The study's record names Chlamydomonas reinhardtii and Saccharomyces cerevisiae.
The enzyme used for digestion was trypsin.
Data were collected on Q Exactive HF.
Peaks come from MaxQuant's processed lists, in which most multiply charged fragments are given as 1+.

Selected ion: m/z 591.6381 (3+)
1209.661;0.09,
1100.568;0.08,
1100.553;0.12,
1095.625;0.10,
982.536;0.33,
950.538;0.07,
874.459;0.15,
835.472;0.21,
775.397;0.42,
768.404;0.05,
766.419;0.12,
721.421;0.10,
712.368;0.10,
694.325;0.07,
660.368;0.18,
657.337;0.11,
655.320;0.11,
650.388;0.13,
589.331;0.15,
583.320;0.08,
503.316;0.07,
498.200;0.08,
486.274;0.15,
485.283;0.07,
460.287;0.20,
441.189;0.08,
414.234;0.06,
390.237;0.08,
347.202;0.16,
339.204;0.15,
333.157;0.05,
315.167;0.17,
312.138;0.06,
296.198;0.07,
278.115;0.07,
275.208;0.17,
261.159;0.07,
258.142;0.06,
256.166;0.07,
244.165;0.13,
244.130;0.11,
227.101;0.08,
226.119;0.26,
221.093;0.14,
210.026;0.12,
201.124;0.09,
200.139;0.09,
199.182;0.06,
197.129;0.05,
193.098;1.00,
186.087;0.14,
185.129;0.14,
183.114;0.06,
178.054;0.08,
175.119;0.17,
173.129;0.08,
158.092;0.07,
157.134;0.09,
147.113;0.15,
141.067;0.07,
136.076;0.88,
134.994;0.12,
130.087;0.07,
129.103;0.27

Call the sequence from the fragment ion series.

The precursor, m/z 591.6381 with charge state 3+, has neutral mass 1771.892 Da.

From the C-terminus, the y series, with water plus one proton (19.018) as its origin:
y1 147.113: +128.095 = K
y2 275.208: +128.095 = K
y3 390.237: +115.029 = D
y4 503.316: +113.079 = L/I
y5 650.388: +147.072 = F
y6 721.421: +71.033 = A
y7 835.472: +114.051 = N
y8 982.536: +147.064 = F
y9 1095.625: +113.089 = L/I
y10 1209.661: +114.036 = N
Subtracting the last y ion from MH+: 563.24 = a stretch of undetermined residues

b series, read from the N-terminus, beginning at a proton (1.007):
b2 221.093: +220.086 = a gap, perhaps G + Y
b3 278.115: +57.022 = G

Across the two ladders, b 278.115 to the complement of y 1209.661: 286.13 = a stretch of undetermined residues

That gives <gap 220.086>G<gap 286.13>NLFNAFLDKK; these steps do not settle the rest. Leu and Ile weigh the same, so both are written L.

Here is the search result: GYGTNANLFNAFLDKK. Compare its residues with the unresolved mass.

GY accounts for the 220.086 gap (calc. 220.085).
TNA accounts for the 286.13 gap (calc. 286.128).
The peptide's calculated mass is 1771.889 Da.

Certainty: 99%
Assignments: 147.11 (y1), 275.21 (y2), 390.24 (y3), 503.32 (y4), 650.39 (y5), 721.42 (y6), 835.47 (y7), 982.54 (y8), 1095.63 (y9), 1209.66 (y10), 221.09 (b2), 278.12 (b3), 129.10 (y1-H2O), 130.09 (y1-NH3), 768.40 (y14-NH3²⁺), 193.10 (a2), 333.16 (internal FNA), 136.08 (Y immonium)